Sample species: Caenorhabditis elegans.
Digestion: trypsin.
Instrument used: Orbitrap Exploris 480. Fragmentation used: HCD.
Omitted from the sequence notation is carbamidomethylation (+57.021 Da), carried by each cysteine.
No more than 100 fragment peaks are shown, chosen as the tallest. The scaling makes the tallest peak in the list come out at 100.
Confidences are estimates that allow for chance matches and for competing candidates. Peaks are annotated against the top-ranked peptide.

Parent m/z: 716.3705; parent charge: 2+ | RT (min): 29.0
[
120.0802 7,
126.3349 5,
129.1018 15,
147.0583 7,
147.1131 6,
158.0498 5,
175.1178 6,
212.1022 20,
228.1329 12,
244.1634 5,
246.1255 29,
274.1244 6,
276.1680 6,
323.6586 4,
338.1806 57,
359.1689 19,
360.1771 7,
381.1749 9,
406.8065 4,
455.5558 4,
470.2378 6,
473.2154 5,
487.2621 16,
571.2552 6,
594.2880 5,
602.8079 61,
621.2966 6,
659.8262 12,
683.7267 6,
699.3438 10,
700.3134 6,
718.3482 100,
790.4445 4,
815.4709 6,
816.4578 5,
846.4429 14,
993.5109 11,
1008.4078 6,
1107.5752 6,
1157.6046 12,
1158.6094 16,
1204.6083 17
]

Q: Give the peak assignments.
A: 120.08 (imm(F)) | 175.12 (y1) | 212.10 (NP internal) | 228.13 (b2) | 276.17 (FK internal) | 338.18 (y2) | 359.17 (PNF internal) | 381.17 (PPAD internal) | 473.22 (NPNF internal) | 487.26 (PNFK internal) | 594.29 (y10-NH3(2+)) | 602.81 (y10(2+)) | 621.30 (y5) | 659.83 (y11(2+)) | 718.35 (y6) | 846.44 (y7) | 993.51 (y8) | 1204.61 (y10)

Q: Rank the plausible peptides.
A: INPNFKPPADYR
Reliability: 99%
Close rivals: -

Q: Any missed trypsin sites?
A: No.

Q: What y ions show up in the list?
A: y1, y2, y5, y6, y7, y8, y10 and y11.